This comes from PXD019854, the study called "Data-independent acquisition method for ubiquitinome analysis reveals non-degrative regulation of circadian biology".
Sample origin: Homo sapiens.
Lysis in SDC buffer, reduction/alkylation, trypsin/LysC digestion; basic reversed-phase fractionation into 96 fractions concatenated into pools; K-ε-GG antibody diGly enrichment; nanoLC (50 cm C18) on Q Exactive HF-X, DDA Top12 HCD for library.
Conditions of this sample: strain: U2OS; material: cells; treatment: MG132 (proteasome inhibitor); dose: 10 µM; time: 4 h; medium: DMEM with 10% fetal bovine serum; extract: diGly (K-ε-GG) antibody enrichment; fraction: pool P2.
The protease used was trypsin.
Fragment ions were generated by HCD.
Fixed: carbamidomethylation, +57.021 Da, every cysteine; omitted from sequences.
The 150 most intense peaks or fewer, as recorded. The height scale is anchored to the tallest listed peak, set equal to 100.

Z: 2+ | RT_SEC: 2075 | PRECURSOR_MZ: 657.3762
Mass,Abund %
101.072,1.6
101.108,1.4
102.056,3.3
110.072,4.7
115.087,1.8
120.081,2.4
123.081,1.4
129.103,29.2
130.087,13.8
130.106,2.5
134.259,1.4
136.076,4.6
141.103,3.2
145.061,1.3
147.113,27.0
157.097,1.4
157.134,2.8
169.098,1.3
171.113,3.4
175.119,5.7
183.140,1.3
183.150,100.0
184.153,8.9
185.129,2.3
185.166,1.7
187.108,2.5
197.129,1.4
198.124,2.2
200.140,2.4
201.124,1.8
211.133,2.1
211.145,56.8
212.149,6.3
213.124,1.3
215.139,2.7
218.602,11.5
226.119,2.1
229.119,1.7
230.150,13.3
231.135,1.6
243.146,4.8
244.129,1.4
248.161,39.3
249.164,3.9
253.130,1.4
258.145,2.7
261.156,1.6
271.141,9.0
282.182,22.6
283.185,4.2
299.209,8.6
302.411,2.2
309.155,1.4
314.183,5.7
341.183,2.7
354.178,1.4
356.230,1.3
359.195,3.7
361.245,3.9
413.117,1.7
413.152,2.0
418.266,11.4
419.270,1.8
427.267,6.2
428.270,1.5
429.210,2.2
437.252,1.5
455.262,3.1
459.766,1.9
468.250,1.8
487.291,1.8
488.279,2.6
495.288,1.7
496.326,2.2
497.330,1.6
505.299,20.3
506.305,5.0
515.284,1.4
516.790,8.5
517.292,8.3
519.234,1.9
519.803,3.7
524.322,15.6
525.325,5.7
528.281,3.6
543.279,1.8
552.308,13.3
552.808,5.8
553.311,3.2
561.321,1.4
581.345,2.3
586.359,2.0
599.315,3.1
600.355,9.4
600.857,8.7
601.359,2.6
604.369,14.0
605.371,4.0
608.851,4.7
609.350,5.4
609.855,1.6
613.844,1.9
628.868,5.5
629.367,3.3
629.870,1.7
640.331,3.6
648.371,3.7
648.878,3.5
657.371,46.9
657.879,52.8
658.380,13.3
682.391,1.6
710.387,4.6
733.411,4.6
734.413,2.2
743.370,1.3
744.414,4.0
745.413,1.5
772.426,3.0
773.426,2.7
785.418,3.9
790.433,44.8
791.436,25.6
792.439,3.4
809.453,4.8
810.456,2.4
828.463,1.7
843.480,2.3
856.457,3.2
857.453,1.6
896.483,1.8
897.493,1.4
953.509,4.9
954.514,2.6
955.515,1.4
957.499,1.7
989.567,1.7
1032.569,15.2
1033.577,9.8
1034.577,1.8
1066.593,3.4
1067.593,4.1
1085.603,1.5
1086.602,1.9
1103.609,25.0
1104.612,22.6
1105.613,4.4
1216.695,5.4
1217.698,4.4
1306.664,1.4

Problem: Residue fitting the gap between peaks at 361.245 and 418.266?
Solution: Spacing 57.021 -> glycine (G), residue mass 57.021.

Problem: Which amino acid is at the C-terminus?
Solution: Residue: lysine (K).

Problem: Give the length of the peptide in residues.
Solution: Number of residues: 12.

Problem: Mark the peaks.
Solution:
ion	m/z
y1	147.113
y2	248.161
y3	361.245
y4	418.266
y5	505.299
y6	604.369
y7	733.411
y8	790.433
y9	1032.569
y9 2+	516.790
y10	1103.609
y10 2+	552.308
y11	1216.695
y11 2+	608.851
b2	211.145
b3	282.182
b4	524.322
b5	581.345
b6	710.387
b7	809.453
b8	896.483
b9	953.509
b10	1066.593
y1-H2O	129.103
y1-NH3	130.087
y2-H2O	230.150
y2-NH3	231.135
y5-H2O	487.291
y6-H2O	586.359
y8-H2O	772.426
y10-H2O	1085.603
b9-H2O 2+	468.250
a2	183.150
a4	496.326
a6	682.391
parent-H2O 2+	648.371
internal SG	145.061
internal LA-CO	157.134
internal VS-H2O	169.098
internal GL	171.113
internal LA	185.129
internal VS	187.108
internal LT-H2O	197.129
internal EV-CO	201.124
internal LT	215.139
internal VSG-H2O	226.119
internal EV	229.119
internal VSG	244.129
internal SGL	258.145
internal AK[GG]	314.183
internal SGLT	359.195
internal LAK[GG]	427.267
internal K[GG]GE	429.210
internal K[GG]GEV	528.281
immonium K	101.108
immonium E	102.056
y1-H2O iso1	130.106
a2 iso1	184.153
b2 iso1	212.149
y2 iso1	249.164
b3 iso1	283.185
y4 iso1	419.270
internal LAK[GG] iso1	428.270
y5 iso1	506.305
y9 2+ iso1	517.292
b4 iso1	525.325
y10 2+ iso1	552.808
y10 2+ iso2	553.311
y6 iso1	605.371
y11 2+ iso1	609.350
y11 2+ iso2	609.855
parent-H2O 2+ iso1	648.878
y7 iso1	734.413
y8-H2O iso1	773.426
y8 iso1	791.436
y8 iso2	792.439
b7 iso1	810.456
b8 iso1	897.493
b9 iso1	954.514
b9 iso2	955.515
y9 iso1	1033.577
y9 iso2	1034.577
b10 iso1	1067.593
y10-H2O iso1	1086.602
y10 iso1	1104.612
y10 iso2	1105.613
y11 iso1	1217.698

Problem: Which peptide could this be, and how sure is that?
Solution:
  PLAK[GG]GEVSGLTK (confidence 0.99)